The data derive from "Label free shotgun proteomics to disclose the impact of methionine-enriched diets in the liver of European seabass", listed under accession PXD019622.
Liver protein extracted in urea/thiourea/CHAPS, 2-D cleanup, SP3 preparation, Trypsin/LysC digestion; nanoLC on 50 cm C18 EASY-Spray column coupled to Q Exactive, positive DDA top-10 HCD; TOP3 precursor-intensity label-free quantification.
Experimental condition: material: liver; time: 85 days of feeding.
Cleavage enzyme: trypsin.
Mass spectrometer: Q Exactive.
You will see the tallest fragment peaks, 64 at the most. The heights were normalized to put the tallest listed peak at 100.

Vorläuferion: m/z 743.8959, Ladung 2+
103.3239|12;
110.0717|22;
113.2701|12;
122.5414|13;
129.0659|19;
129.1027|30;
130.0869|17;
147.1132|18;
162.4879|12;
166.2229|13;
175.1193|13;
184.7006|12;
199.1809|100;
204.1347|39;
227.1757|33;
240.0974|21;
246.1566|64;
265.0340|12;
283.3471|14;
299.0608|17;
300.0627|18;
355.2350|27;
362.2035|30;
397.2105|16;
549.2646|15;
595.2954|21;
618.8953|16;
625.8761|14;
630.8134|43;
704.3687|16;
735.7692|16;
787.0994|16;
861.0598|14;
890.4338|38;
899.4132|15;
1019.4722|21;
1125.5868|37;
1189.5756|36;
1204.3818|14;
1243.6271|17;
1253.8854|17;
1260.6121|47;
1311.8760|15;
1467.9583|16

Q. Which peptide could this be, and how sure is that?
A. {"LLAGLEADRADGTGK": "99%"}

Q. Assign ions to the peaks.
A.
m/z 129.0659: internal AG
m/z 129.1027: y1-H2O
m/z 130.0869: y1-NH3
m/z 147.1132: y1
m/z 199.1809: a2
m/z 204.1347: y2
m/z 227.1757: b2
m/z 355.2350: b4
m/z 362.2035: y4
m/z 595.2954: y12++
m/z 630.8134: y13++
m/z 704.3687: y7
m/z 890.4338: y9
m/z 1019.4722: y10
m/z 1125.5868: b11
m/z 1189.5756: y12
m/z 1260.6121: y13

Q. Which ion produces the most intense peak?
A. The ion at m/z 199.1809 is a2, corresponding to the first 2 residues (LL), charge 1+, minus CO.

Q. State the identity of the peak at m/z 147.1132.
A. m/z: 147.1132 | Ion: y1 | Description: the last residue (K), charge 1+